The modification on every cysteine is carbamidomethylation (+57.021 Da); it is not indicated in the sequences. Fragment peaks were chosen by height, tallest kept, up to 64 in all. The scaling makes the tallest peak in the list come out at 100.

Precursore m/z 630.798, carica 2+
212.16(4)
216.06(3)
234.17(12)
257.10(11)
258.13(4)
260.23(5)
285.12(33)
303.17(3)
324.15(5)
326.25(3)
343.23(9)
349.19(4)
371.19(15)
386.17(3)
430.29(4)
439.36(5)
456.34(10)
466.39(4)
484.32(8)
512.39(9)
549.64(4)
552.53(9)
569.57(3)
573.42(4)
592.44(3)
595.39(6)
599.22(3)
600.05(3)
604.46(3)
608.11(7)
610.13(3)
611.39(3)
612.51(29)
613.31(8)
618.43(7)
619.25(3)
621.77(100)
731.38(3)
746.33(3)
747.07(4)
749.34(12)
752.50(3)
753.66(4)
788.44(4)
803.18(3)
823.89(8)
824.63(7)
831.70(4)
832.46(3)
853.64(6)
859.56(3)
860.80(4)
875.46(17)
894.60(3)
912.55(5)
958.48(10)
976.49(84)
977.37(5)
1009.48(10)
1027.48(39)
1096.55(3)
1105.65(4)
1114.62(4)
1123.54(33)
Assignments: 234.17: y2, 349.19: y3, 512.39: y4, 788.44: y6, 875.46: y7, 976.49: y8, 1123.54: y9, 285.12: b2, 386.17: b3, 749.34: b6, 912.55: b7, 1027.48: b8, 1114.62: b9, 216.06: y2-H2O, 958.48: y8-H2O, 731.38: b6-H2O, 1009.48: b8-H2O, 1096.55: b9-H2O, 257.10: a2, 621.77: p-H2O²⁺, 977.37: y8 isotope
Putative IDs: {"HFTSYIYDSK": 0.99}
Mods: none | Molecular formula: C59H81N13O18 | Calculated mass: 1259.5823 Da | Matched intensity: 63% | Bond coverage: 8 of 9 | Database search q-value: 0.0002 | Residues whose order the peaks leave open: Y5-I6

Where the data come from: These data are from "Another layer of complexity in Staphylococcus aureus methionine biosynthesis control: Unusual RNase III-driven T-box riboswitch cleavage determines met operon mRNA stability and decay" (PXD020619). The origin of the sample is Staphylococcus aureus subsp. aureus str. Newman. The proteins underwent trypsin digestion. Ions fragmented via CID. Fragments were measured at unit resolution, so match them within 0.5 m/z.